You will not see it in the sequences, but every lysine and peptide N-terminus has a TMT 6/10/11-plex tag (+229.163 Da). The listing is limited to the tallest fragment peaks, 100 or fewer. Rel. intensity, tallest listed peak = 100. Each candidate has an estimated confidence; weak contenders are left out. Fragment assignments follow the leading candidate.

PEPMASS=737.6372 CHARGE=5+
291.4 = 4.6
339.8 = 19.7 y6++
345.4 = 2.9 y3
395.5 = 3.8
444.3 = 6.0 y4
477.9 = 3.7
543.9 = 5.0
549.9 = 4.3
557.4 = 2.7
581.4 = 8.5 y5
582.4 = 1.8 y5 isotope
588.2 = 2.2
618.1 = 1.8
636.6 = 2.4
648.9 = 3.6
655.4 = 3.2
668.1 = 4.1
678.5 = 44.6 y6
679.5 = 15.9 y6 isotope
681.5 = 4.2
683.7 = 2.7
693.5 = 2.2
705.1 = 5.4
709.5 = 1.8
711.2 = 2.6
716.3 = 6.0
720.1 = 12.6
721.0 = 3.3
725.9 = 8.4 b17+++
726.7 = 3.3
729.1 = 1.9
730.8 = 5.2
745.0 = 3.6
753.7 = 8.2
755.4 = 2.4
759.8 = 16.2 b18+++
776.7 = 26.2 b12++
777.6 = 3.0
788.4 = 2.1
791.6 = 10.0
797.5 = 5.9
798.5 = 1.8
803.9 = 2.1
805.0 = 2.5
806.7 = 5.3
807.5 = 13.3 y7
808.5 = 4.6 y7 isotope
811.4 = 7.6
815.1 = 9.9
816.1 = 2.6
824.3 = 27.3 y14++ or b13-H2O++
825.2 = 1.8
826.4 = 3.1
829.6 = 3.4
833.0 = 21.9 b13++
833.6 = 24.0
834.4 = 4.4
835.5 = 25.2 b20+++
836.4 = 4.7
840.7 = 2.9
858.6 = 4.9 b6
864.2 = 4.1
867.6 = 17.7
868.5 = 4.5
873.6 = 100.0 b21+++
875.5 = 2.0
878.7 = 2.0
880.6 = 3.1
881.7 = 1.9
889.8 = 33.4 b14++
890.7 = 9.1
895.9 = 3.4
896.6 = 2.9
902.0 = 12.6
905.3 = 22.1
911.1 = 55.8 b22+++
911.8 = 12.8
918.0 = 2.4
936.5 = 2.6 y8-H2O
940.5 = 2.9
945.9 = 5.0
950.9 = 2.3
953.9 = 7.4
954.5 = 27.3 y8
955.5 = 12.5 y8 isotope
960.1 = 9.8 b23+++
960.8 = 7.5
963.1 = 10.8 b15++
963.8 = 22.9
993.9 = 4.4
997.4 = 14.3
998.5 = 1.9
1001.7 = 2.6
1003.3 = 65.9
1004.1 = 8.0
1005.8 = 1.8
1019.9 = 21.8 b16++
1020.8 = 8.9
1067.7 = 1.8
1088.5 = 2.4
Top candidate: LLFGPTVRLPDLIIFLHTLNNIFEPHVAVR 99%
Monoisotopic mass: 3683.1282 Da
Matched intensity: 53%
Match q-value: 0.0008
Protein's organism: Homo sapiens
Stretches of unproven order: L1-T6, V7-L12, L19-N20, A28-R30

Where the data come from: The biological source of the sample is Homo sapiens. Digest: trypsin. Spectra were acquired by CID fragmentation; the instrument was Orbitrap Fusion Lumos. The fragment scans are low resolution (about ±0.5 m/z).